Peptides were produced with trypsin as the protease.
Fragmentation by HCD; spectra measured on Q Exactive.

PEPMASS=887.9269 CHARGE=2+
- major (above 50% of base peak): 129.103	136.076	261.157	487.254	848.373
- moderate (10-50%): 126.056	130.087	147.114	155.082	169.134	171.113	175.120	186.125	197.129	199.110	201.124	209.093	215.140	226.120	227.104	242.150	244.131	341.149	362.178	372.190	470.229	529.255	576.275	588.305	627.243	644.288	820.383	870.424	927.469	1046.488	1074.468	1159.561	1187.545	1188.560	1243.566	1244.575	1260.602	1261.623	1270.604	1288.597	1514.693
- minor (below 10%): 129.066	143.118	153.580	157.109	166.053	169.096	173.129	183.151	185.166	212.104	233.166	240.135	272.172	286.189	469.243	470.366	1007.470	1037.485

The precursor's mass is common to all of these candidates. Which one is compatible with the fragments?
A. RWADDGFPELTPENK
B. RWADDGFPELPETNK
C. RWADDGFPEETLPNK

A

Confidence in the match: high
Identified fragments:
  129.103 y1-H2O
  487.254 y4
  261.157 y2
  848.373 b7
  644.288 b5
  1074.468 b9
  529.255 b4
  227.104 int. PE
  1288.597 b11
  147.114 y1
  1260.602 a11
  244.131 y2-NH3
  341.149 int. PEN
  199.110 int. TP
  470.229 y4-NH3
  1187.545 b10
  588.305 y5
  372.190 y3-H2O
  130.087 y1-NH3
  1270.604 b11-H2O
  820.383 a7
  215.140 int. LT
  197.129 int. LT-H2O
  1159.561 a10
  209.093 int. PE-H2O
  927.469 y8
  1514.693 b13
  171.113 int. TP-CO
  469.243 y4-H2O